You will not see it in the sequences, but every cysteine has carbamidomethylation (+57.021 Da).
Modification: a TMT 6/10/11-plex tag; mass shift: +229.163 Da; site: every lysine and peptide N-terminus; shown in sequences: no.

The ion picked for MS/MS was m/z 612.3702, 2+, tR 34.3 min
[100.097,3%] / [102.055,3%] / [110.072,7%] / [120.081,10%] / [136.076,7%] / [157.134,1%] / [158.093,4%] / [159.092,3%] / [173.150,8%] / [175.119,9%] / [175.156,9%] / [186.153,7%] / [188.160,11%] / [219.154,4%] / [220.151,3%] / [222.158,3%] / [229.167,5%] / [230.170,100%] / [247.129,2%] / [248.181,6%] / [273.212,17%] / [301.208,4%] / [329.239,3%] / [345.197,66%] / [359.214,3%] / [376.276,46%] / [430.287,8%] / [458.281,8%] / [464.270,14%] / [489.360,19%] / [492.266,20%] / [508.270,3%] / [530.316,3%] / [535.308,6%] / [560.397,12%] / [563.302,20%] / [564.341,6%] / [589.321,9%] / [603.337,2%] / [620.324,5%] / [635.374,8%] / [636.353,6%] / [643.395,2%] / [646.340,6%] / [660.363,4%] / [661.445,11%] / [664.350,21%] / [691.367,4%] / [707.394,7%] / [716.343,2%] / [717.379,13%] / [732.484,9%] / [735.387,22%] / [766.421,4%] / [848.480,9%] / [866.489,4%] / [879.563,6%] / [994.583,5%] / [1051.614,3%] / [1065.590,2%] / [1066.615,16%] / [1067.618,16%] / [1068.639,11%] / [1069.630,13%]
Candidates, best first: {"DFATALK": "99%"}
Calculated monoisotopic mass: 1222.7327 Da; Share of listed intensity explained: 60%; Bonds covered: 6 of 6; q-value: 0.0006; From protein: Stress-induced-phosphoprotein 1 (stip1, Q5RKM3); Taxon: Danio rerio
Assignments: 120.081 [imm(F)], 230.170 [cleaved tag], 345.197 [b1], 376.276 [y1], 464.270 [a2], 489.360 [y2], 492.266 [b2], 535.308 [a3], 560.397 [y3], 563.302 [b3], 636.353 [a4], 646.340 [b4-H2O], 661.445 [y4], 664.350 [b4], 707.394 [a5], 717.379 [b5-H2O], 732.484 [y5], 735.387 [b5]

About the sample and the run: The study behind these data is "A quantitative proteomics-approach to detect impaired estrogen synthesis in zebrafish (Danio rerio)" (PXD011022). Species of origin: Danio rerio. Conditions of this sample: material: testis; time: 21 days exposure. Enzymatic digestion was performed using trypsin. Acquisition was done on Q Exactive.